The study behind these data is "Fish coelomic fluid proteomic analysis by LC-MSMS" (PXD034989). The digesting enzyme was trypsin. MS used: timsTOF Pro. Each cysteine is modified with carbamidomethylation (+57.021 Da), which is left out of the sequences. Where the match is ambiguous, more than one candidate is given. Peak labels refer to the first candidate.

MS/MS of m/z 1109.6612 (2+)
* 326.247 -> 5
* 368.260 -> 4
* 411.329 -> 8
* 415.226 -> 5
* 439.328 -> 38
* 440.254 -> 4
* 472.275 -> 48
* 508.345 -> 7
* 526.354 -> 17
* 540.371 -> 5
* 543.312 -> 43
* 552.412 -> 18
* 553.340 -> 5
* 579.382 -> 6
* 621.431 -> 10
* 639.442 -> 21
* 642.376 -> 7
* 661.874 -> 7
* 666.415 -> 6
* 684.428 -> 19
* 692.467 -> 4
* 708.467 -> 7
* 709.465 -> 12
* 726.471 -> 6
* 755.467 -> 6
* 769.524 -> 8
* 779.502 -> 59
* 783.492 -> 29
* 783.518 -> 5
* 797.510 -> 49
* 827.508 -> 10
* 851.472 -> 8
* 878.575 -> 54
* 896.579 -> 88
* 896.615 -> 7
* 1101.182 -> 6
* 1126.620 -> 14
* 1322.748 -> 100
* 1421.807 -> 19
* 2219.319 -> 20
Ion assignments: {"326.247": "b3", "411.329": "a4", "439.328": "b4", "472.275": "y4", "543.312": "y5", "552.412": "b5", "621.431": "b6-H2O", "639.442": "b6", "642.376": "y6", "661.874": "y12 2+", "708.467": "b7-H2O", "726.471": "b7", "755.467": "y7", "779.502": "b8-H2O", "797.510": "b8", "878.575": "b9-H2O", "896.579": "b9", "1126.620": "y10", "1322.748": "y12", "1421.807": "y13"}
Leading candidate: IVLILSSAVPVNWALVAPEVK
Confidence: near certain
Modifications: none
Elemental formula: C106H176N24O27
Cleavages seen: 12 of 20
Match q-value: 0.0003
Stretches of unproven order: I1-L3, P10-V11, N12-A14, P18-K21